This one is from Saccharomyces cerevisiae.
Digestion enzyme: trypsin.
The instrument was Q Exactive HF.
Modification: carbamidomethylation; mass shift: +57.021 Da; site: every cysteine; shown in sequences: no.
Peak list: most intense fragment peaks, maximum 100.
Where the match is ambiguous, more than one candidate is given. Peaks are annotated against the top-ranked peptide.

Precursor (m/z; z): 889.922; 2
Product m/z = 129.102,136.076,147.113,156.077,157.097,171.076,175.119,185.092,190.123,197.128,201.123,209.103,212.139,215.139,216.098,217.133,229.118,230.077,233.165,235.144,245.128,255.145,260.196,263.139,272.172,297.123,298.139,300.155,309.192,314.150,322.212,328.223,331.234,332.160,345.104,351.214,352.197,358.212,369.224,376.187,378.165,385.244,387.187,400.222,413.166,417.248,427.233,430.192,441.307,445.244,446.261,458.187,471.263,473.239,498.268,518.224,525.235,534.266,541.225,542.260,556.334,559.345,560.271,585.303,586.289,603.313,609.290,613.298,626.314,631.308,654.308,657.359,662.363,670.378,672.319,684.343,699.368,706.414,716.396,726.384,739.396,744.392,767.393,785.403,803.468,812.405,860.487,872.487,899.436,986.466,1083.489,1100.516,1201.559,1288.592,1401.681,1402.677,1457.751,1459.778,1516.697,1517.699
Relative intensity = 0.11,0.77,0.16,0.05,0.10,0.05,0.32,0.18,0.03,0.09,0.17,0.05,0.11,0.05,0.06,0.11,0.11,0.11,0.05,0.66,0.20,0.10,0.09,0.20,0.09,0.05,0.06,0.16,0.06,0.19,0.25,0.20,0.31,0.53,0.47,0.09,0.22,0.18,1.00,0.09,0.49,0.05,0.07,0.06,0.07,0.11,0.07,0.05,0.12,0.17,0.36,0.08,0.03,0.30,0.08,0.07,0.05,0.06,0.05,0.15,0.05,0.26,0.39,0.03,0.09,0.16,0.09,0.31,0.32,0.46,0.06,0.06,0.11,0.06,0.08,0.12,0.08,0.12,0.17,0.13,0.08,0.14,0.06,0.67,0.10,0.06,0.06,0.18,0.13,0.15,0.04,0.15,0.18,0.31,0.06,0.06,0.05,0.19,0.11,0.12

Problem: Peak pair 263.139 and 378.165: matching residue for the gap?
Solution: The step is 115.026; aspartate (D) has residue mass 115.027 and matches it.

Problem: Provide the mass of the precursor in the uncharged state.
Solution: Result 1777.829 Da; calc: (m/z − 1.00728) × 2.

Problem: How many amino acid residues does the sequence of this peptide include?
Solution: Peptide length = 15 residues.

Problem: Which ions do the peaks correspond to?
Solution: 136.076 -> Imm-Y; 175.119 -> y_1; 235.144 -> a_2; 245.128 -> b_2-H2O; 255.145 -> y_2-NH3; 263.139 -> b_2; 272.172 -> y_2; 351.214 -> y_3-H2O; 352.197 -> y_3-NH3; 369.224 -> y_3; 378.165 -> b_3; 473.239 -> b_4-H2O; 498.268 -> y_4; 560.271 -> b_5-H2O; 684.343 -> y_5; 812.405 -> y_6; 899.436 -> y_7; 986.466 -> y_8; 1083.489 -> y_9-NH3; 1100.516 -> y_9; 1201.559 -> y_10; 1288.592 -> y_11; 1401.681 -> y_12; 1402.677 -> y_12 isotope; 1516.697 -> y_13; 1517.699 -> y_13 isotope

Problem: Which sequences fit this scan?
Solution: YVDLSTNSSQWEPPR - 99%

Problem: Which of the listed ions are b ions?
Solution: b2 and b3.